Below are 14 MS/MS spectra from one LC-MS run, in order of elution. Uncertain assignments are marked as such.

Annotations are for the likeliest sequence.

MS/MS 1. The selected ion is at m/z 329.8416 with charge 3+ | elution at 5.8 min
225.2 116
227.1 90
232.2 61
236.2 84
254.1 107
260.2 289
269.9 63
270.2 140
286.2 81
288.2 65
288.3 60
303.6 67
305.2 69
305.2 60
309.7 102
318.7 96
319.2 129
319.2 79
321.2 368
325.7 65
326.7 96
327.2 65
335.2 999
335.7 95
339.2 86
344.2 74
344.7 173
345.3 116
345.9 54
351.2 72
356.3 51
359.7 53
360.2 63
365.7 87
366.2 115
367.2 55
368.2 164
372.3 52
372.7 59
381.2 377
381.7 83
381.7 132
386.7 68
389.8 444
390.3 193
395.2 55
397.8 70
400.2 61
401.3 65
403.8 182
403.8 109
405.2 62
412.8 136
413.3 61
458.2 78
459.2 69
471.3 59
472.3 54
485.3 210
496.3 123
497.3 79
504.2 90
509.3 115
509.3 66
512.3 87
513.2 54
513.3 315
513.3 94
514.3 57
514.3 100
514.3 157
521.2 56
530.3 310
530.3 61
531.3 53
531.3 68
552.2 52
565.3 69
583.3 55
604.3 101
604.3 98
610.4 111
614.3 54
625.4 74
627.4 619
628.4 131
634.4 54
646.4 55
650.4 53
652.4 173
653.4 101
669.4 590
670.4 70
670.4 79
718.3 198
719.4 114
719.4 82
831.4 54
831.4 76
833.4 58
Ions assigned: y2 319.2; y4 604.3; y5 718.3; y6 831.4; b2 270.2; b4 513.3; b5 669.4; b5²⁺ 335.2; b6²⁺ 403.8; b3-H2O 366.2; a3 356.3; b5 13C 670.4; y5 13C 719.4
Candidate: RLNERHY - confident
Modified residues: none; Chemical formula: C42H66N16O12; Intensity explained: 25%; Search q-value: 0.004; Measured neutral mass: 986.503 Da; Order not shown by the fragments: none

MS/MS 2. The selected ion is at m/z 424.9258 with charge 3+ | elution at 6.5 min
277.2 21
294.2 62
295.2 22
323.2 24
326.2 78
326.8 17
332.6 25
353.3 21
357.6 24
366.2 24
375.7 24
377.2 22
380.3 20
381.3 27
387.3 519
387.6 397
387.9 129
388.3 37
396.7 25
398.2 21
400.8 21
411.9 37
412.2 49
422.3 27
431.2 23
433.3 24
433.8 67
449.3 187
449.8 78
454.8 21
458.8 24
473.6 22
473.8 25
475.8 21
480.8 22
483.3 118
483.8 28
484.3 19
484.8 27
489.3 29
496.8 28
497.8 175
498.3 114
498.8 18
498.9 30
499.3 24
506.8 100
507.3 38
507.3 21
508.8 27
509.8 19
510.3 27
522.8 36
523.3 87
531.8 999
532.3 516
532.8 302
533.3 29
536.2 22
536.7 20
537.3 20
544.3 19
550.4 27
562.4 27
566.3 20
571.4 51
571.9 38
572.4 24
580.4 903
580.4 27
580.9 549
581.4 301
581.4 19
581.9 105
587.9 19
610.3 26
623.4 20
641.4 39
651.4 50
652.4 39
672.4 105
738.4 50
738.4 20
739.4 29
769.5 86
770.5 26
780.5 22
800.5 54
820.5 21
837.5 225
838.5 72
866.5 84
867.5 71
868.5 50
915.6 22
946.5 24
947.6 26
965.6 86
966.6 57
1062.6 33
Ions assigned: y2 294.2; y3 422.3; y4 550.4; y5 651.4; y6 780.5; y7 837.5; y8 965.6; y8²⁺ 483.3; y9 1062.6; y9²⁺ 531.8; y10²⁺ 580.4; y10³⁺ 387.3; y7 13C 838.5; y8 13C 966.6
Candidate: IPPKGETKKKF - confident
Modified residues: none; Chemical formula: C60H101N15O15; Intensity explained: 38%; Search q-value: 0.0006; Measured neutral mass: 1271.756 Da; Order not shown by the fragments: K10-F11

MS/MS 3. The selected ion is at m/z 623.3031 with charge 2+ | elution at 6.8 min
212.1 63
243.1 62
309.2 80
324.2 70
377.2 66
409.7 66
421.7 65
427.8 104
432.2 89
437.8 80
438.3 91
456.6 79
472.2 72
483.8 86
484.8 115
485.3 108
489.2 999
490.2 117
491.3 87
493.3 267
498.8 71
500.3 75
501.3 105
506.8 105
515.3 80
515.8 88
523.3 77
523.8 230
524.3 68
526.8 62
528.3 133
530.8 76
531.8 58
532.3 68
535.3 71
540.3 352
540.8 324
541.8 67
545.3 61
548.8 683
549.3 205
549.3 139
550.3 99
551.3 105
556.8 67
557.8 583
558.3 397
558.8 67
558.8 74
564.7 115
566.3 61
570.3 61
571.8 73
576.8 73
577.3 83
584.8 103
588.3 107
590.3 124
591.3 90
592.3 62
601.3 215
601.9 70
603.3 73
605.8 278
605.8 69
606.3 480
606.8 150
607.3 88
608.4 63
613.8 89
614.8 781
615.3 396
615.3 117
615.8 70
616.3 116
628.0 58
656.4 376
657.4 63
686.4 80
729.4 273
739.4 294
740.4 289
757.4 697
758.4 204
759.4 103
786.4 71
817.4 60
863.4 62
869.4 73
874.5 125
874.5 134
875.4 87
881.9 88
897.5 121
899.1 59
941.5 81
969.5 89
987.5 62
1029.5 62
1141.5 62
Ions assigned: y4 489.2; y5 590.3; y7 874.5; y7²⁺ 437.8; y9²⁺ 523.8; b5 528.3; b6 656.4; b7 757.4; b8²⁺ 427.8; b9²⁺ 484.8; b10²⁺ 548.8; y4-NH3 472.2; y9-NH3 1029.5; b7-H2O 739.4; a7 729.4; y4 13C 490.2; b6 13C 657.4; b7 13C 758.4; y7 13C 875.4
Candidate: AQGDRKTPNQM - confident
Modified residues: none; Chemical formula: C49H84N18O18S; Intensity explained: 32%; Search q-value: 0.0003; Species: Homo sapiens; Measured neutral mass: 1244.592 Da; Order not shown by the fragments: A1-Q2, G3-D4

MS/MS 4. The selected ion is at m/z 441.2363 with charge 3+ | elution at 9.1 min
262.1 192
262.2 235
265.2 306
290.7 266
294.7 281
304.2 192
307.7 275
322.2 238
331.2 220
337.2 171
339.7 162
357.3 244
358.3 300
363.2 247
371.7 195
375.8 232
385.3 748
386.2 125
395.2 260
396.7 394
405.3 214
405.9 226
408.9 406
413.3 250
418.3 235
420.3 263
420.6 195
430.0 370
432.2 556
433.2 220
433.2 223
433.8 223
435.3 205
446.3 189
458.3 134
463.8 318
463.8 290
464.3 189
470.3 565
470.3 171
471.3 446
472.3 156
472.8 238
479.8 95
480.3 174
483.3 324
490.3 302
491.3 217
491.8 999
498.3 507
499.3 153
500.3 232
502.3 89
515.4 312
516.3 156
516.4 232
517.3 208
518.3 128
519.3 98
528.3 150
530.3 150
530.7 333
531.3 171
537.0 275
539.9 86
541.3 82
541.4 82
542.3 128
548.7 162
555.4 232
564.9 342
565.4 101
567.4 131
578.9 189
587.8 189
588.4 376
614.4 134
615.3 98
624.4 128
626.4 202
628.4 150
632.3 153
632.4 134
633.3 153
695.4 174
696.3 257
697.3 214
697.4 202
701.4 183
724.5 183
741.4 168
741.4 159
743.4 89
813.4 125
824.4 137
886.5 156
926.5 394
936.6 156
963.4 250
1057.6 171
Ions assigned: y2 265.2; y6 696.3; y7 824.4; b3 385.3; b4 498.3; b5 626.4; b6 741.4; b8 926.5; b8²⁺ 463.8; b9 1057.6; b10²⁺ 578.9; a3 357.3; b3 13C 386.2; b4 13C 499.3
Candidate: VREIKDGKMVM[Oxidation] - leaning; alternatively VREIKDGKM[Oxidation]VM - doubtful
The site of the modification is ambiguous.
Species: Homo sapiens; Measured neutral mass: 1320.687 Da

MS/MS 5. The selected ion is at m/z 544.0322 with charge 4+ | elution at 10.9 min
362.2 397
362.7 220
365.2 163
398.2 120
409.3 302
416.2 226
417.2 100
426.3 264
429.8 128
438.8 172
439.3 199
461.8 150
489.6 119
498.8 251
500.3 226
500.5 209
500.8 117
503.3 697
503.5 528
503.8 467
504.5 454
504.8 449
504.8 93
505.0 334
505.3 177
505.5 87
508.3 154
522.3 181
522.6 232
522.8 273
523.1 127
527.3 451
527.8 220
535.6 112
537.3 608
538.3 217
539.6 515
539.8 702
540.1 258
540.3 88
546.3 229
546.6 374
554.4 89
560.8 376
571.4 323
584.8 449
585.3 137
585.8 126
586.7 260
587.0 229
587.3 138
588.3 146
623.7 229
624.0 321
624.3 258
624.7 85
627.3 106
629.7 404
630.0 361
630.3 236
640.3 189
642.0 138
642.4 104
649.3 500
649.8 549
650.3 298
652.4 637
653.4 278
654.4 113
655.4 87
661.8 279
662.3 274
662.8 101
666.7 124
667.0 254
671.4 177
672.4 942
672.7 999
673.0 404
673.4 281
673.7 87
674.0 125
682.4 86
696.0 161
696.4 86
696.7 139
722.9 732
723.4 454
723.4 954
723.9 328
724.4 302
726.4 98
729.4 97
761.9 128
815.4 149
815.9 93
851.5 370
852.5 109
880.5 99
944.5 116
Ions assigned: y3 409.3; y4 537.3; y5 652.4; y6 723.4; y7 851.5; y9²⁺ 527.3; y10²⁺ 584.8; y11²⁺ 649.3; y12²⁺ 722.9; y14²⁺ 815.4; y16³⁺ 630.0; y17³⁺ 672.7; b4 416.2; b7 729.4; b9²⁺ 503.3; b10²⁺ 560.8; b12²⁺ 661.8; b4-H2O 398.2; p-H2O⁴⁺ 539.8; y4 13C 538.3; y5 13C 653.4; y7 13C 852.5
Candidate: SAKEKGKFEDMAKADKARY - confident
Modified residues: none; Chemical formula: C94H153N27O30S; Intensity explained: 35%; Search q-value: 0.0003; Species: Homo sapiens; Measured neutral mass: 2172.100 Da; Order not shown by the fragments: S1-A2, G6-K7, M11-A12, A17-Y19

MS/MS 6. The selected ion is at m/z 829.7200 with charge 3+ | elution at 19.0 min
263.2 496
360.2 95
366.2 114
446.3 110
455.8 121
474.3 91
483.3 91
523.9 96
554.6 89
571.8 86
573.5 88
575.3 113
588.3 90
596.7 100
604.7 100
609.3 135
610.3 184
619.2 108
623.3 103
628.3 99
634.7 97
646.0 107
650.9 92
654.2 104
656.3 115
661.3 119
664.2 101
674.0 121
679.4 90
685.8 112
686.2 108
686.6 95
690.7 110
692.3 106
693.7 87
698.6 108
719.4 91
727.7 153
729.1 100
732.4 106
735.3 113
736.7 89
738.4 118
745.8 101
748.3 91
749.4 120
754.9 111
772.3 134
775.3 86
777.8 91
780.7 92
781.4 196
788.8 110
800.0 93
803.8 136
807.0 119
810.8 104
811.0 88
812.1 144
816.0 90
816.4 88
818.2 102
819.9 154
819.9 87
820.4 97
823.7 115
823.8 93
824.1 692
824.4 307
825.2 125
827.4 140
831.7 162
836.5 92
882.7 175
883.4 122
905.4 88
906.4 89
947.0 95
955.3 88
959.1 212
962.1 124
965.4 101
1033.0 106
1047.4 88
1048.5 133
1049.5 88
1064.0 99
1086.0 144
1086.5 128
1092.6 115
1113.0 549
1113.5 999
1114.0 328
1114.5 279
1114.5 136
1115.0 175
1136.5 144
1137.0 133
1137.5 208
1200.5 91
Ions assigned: y2 263.2; y19²⁺ 1086.0; y20²⁺ 1136.5; y21²⁺ 1200.5; b4 446.3; b7 732.4; b10 1047.4; b15²⁺ 827.4; b20²⁺ 1113.5; b11²⁺ or y5-NH3 588.3; p-H2O³⁺ 824.1
Candidate: SKTEGTQEADQYADEKTKDVPF - confident
Modified residues: none; Chemical formula: C106H163N27O42; Intensity explained: 22%; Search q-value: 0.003; Species: Homo sapiens; Measured neutral mass: 2486.138 Da; Order not shown by the fragments: G5-Q7, E8-D10, Q11-E15, K16-V20, P21-F22

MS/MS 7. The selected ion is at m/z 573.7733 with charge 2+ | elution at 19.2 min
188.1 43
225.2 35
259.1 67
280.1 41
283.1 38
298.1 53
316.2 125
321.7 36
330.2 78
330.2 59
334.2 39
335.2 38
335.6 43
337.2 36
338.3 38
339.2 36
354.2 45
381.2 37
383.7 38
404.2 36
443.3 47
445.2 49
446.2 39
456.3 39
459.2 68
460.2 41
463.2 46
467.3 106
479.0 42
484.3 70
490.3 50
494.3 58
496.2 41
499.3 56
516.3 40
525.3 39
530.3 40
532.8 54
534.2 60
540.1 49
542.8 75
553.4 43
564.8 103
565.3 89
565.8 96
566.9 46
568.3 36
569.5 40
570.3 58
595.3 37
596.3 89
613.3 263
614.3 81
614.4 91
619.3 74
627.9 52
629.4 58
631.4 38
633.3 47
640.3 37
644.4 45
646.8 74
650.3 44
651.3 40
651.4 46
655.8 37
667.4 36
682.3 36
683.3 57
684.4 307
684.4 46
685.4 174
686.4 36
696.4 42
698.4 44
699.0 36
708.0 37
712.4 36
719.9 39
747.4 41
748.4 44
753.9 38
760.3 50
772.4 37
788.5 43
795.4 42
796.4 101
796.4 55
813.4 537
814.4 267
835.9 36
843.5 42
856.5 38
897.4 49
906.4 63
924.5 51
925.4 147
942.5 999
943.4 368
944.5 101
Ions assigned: y2 334.2; y3 463.2; y4 534.2; b4 484.3; b5 613.3; b6 684.4; b7 813.4; b8 942.5; y2-H2O 316.2; y3-H2O 445.2; b2-H2O 225.2; b3-H2O 338.3; b4-NH3 467.3; b5-H2O 595.3; b5-NH3 596.3; b6-NH3 667.4; b7-H2O 795.4; b7-NH3 796.4; b8-H2O 924.5; b8-NH3 925.4; p-H2O²⁺ 564.8; b5 13C 614.3; b7 13C 814.4; b8 13C 943.4
Candidate: KNLQEAEEW - confident
Modified residues: none; Chemical formula: C50H75N13O18; Intensity explained: 51%; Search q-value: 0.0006; Measured neutral mass: 1145.532 Da; Order not shown by the fragments: K1-Q4

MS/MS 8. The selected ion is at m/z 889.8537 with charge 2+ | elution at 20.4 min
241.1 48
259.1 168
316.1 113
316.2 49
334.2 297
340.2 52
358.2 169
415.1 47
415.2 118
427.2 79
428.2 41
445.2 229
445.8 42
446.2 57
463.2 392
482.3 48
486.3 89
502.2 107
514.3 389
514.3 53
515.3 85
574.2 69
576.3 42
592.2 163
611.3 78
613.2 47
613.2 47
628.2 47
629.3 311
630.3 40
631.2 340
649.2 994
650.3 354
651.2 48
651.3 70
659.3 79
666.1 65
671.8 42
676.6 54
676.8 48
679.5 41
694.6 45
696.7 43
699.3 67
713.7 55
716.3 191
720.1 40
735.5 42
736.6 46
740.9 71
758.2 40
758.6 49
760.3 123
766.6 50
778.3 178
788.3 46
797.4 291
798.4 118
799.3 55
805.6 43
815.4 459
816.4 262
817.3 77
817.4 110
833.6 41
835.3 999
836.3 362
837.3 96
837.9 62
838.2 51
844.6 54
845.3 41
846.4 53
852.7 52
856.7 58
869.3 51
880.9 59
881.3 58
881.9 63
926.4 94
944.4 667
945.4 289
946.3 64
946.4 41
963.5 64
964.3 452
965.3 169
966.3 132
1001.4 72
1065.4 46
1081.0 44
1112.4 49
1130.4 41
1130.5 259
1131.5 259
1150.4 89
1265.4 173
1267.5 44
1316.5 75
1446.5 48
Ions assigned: y3 334.2; y4 463.2; y5 592.2; y6 649.2; y7 778.3; y8 835.3; y9 964.3; y11 1150.4; y12 1265.4; b2 259.1; b3 358.2; b4 415.2; b5 514.3; b6 629.3; b7 716.3; b8 815.4; b9 944.4; b10 1001.4; b11 1130.5; b13 1316.5; y3-H2O 316.1; y4-H2O 445.2; y5-H2O 574.2; y6-H2O 631.2; y7-H2O 760.3; b2-H2O 241.1; b3-H2O 340.2; b6-H2O 611.3; b8-H2O 797.4; b9-H2O 926.4; b11-H2O 1112.4; a5 486.3; p-H2O²⁺ 880.9; b6 13C 630.3; y6 13C 650.3; b8-H2O 13C 798.4; b8 13C 816.4; y8 13C 836.3; b9 13C 945.4; y9 13C 965.3
Candidate: EEVGVDSVEGEGEEEGE - confident
Modified residues: none; Chemical formula: C70H107N17O37; Intensity explained: 73%; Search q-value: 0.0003; Measured neutral mass: 1777.693 Da; Order not shown by the fragments: E15-E17

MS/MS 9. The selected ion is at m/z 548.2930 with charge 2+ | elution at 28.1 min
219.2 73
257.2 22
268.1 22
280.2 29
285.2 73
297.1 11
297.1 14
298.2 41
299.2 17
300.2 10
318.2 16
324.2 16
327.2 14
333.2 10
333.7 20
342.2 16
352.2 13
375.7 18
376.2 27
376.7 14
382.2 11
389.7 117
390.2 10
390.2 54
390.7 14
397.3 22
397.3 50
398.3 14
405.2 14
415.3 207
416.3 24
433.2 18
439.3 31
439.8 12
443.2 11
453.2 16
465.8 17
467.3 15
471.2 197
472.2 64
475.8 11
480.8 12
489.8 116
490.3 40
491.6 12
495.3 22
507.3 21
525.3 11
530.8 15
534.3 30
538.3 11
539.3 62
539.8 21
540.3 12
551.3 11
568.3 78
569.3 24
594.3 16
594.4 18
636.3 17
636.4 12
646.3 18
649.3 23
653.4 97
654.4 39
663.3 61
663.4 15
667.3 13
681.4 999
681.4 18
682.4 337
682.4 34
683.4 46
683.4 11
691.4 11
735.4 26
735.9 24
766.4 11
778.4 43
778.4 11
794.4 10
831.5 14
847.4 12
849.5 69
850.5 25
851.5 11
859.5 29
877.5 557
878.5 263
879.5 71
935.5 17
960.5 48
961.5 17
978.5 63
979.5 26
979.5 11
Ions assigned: y2 219.2; y4 415.3; b2 285.2; b4 471.2; b5 568.3; b6 681.4; b7 778.4; b7²⁺ 389.7; b8 877.5; b9 978.5; b9²⁺ 489.8; y4-H2O 397.3; b6-H2O 663.3; b8-H2O 859.5; b9-H2O 960.5; a2 257.2; a6 653.4; a8 849.5; p-H2O²⁺ 539.3; y4-H2O 13C 398.3; y4 13C 416.3; b4 13C 472.2; b5 13C 569.3; b8 13C 878.5; b9-H2O 13C 961.5; b9 13C 979.5
Candidate: FHGEPIPVTV - confident
Modified residues: none; Chemical formula: C52H78N12O14; Intensity explained: 67%; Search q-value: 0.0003; Species: Homo sapiens; Measured neutral mass: 1094.571 Da; Order not shown by the fragments: F1-H2, G3-E4

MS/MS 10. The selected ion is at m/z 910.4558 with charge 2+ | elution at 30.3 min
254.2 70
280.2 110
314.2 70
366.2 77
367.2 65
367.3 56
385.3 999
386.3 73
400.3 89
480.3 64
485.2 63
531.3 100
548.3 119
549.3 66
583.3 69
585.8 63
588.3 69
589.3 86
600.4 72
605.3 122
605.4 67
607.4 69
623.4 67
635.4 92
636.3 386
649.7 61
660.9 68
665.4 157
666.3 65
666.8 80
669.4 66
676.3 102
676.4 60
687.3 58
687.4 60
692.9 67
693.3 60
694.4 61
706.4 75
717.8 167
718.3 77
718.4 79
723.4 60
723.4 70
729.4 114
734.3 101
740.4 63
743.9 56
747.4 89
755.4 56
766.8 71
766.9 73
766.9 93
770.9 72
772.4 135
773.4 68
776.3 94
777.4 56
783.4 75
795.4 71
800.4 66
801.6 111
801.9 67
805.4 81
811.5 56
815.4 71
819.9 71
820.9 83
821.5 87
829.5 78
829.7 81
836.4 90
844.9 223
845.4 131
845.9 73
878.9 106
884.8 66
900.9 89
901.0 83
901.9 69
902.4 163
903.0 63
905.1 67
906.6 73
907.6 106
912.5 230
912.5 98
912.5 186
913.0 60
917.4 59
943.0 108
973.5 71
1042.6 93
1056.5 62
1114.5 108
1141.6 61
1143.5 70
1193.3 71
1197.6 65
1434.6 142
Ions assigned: y5 548.3; y6 605.3; y7 676.3; y8 805.4; b3 314.2; b7 800.4; b10 1143.5; b12²⁺ 636.3; b6-NH3 623.4; b7-NH3 783.4; b11-NH3 1197.6; a7 772.4; y4 or b4 385.3; y13²⁺ or b13²⁺ 717.8; b13 or y13 1434.6; p-H2O²⁺ 900.9
Candidate: SPEAVRC[Carbamidomethyl]TIEAGYPGVL as its M+1 isotope - confident
Modified residues: carbamidomethylation on C7; Chemical formula: C79H127N21O26S; Intensity explained: 28%; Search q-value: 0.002; Species: Homo sapiens; Measured neutral mass: 1818.897 Da (M+1 peak); Order not shown by the fragments: S1-E3, A4-C7, T8-I9, Y13-L17

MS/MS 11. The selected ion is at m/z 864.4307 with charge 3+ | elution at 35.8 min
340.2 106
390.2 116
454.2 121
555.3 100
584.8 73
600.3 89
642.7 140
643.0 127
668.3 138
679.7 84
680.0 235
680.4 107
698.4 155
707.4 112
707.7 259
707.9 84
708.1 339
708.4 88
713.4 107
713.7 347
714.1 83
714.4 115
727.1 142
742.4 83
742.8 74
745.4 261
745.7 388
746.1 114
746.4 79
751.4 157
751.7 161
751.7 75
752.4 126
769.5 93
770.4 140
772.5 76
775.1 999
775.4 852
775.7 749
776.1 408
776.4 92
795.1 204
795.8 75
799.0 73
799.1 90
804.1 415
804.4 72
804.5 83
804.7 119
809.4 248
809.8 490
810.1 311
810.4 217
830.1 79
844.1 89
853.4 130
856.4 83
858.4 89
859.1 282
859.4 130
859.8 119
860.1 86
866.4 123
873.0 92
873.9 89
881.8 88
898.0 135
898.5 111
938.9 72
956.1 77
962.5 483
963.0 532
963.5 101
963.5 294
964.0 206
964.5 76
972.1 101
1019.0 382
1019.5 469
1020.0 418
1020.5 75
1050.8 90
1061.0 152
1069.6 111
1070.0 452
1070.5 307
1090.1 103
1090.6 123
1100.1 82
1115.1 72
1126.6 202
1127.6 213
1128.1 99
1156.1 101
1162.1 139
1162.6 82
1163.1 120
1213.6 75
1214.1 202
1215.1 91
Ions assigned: y3 340.2; y4 454.2; y5 555.3; b17²⁺ 898.0; b19²⁺ 1019.5; b20²⁺ 1070.0; b20³⁺ 713.7; b21²⁺ 1126.6; b22²⁺ 1162.1; b22³⁺ 775.1; b23²⁺ 1213.6; b23³⁺ 809.8; y14-H2O²⁺ 772.5; y6 or b7 668.3; y17²⁺ or b18²⁺ 962.5
Candidate: APVISAEKAYHEQLSVAEITNACF - fairly confident
Modified residues: none; Chemical formula: C115H179N29O37S; Intensity explained: 24%; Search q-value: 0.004; Measured neutral mass: 2590.270 Da; Order not shown by the fragments: A1-A17, E18-I19

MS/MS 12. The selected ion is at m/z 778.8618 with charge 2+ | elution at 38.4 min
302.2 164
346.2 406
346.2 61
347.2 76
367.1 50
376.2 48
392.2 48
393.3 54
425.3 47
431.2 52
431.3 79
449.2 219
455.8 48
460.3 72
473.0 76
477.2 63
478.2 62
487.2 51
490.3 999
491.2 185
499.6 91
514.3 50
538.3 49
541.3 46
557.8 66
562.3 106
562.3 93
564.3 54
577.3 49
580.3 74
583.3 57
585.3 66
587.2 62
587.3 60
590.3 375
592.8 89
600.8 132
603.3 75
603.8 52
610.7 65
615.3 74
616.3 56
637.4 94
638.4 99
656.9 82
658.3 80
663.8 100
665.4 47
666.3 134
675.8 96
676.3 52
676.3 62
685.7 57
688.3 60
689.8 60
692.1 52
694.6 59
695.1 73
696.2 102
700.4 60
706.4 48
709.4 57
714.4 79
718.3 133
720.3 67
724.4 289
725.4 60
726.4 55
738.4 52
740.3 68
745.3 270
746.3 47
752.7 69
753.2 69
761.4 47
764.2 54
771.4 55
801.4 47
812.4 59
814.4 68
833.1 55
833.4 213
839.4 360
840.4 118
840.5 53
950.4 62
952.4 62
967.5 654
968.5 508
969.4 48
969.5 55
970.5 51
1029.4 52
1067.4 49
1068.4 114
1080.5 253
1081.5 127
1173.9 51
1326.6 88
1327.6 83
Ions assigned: y3 393.3; y4 490.3; y5 637.4; y6 724.4; y7 839.4; y8 967.5; y9 1080.5; y11 1326.6; y11²⁺ 663.8; b3 346.2; b4 477.2; b5 590.3; b6 718.3; b7 833.4; b9 1067.4; y3-NH3 376.2; y6-H2O 706.4; y8-NH3 950.4; b6-H2O 700.4; a4 449.2; a5 562.3; y4 13C 491.2; y6 13C 725.4; y7 13C 840.4; y8 13C 968.5; y9 13C 1081.5; y11 13C 1327.6
Candidate: MVDMLQDSFPARF - confident
Modified residues: none; Chemical formula: C69H105N17O20S2; Intensity explained: 53%; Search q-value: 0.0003; Species: Homo sapiens; Measured neutral mass: 1555.709 Da; Order not shown by the fragments: M1-V2, A11-F13

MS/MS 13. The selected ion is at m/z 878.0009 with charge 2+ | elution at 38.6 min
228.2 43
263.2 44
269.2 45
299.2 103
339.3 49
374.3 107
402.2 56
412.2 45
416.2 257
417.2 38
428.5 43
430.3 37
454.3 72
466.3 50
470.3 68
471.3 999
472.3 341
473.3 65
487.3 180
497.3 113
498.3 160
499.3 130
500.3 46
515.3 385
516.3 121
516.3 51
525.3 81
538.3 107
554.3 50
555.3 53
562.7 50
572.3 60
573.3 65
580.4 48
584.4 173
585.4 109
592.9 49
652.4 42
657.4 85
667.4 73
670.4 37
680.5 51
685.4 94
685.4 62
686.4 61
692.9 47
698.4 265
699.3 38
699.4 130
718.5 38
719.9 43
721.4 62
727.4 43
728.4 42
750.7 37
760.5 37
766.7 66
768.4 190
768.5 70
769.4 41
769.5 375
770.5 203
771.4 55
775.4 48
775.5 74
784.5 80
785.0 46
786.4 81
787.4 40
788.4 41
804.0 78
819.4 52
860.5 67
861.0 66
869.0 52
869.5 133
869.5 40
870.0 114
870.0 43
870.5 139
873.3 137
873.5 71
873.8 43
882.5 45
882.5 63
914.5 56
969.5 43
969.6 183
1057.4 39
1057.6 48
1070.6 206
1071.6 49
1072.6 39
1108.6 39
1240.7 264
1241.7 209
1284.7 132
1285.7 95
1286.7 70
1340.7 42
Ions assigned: y3 374.3; y4 471.3; y5 584.4; y6 698.4; y7 769.5; y8 882.5; y9 969.6; y10 1070.6; y12 1240.7; y13²⁺ 670.4; y14²⁺ 727.4; b4 416.2; b5 515.3; b6 572.3; b7 685.4; b8 786.4; b9 873.5; b11 1057.6; b13 1284.7; y2-H2O 228.2; y4-NH3 454.3; y6-H2O 680.5; b5-H2O 497.3; b5-NH3 498.3; b6-H2O 554.3; b6-NH3 555.3; b7-H2O 667.4; b8-H2O 768.4; a5 487.3; a7 657.4; b4 13C 417.2; y4 13C 472.3; b5 13C 516.3; y6 13C 699.3; y7 13C 770.5; b8 13C 787.4; y10 13C 1071.6; y12 13C 1241.7; b13 13C 1285.7
Candidate: STINVGLTSIANLPKLN - confident
Modified residues: none; Chemical formula: C77H135N21O25; Intensity explained: 61%; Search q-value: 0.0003; Species: Homo sapiens; Measured neutral mass: 1753.987 Da; Order not shown by the fragments: S1-I3, K15-N17

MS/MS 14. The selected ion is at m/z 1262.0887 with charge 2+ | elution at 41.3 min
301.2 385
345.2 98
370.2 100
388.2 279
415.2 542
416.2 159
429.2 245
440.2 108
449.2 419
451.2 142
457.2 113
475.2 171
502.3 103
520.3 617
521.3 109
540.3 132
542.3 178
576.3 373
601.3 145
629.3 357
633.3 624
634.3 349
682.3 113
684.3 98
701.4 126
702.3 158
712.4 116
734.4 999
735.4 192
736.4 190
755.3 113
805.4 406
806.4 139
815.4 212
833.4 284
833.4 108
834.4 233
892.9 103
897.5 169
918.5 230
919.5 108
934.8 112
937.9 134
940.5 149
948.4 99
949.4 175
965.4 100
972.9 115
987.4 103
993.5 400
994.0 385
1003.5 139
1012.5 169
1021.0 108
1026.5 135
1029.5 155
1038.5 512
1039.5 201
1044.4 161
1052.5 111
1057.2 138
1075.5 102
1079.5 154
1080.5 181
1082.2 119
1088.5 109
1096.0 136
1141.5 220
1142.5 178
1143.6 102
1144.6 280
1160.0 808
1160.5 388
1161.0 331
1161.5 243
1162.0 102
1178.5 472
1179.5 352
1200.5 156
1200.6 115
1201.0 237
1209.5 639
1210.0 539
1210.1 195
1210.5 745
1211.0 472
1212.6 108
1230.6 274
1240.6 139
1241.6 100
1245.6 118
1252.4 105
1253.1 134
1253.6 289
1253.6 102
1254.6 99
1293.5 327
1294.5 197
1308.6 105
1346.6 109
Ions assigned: y4 449.2; y5 520.3; y7 734.4; y8 805.4; y9 918.5; y11 1143.6; y12 1230.6; b3 301.2; b4 388.2; b5 475.2; b6 576.3; b9 833.4; b10 948.4; b11 1079.5; b12 1178.5; b13 1293.5; y10-NH3 1029.5; b4-H2O 370.2; b5-H2O 457.2; b8-H2O 702.3; b9-H2O 815.4; b12-H2O 1160.5; y6 or b7 633.3; p-H2O²⁺ 1253.1; y5 13C 521.3; y7 13C 735.4; y8 13C 806.4; y9 13C 919.5; b12 13C 1179.5; b13 13C 1294.5
Candidate: SNVSSTGSIDMVDSPQLATLADEVS - confident
Modified residues: none; Chemical formula: C103H171N27O44S; Intensity explained: 37%; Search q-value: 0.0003; Species: Homo sapiens; Measured neutral mass: 2522.163 Da; Order not shown by the fragments: S1-V3, G7-I9, P15-Q16, T19-L20, D22-S25

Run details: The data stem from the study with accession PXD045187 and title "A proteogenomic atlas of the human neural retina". The sample analysed here came from Homo sapiens. Conditions of this sample: material: neural retina; clinical group: healthy (no visual impairment). Enzymatic digestion was performed using chymotrypsin. Acquisition was done on timsTOF Pro 2. Low-resolution MS/MS; allow 0.5 m/z on fragment masses.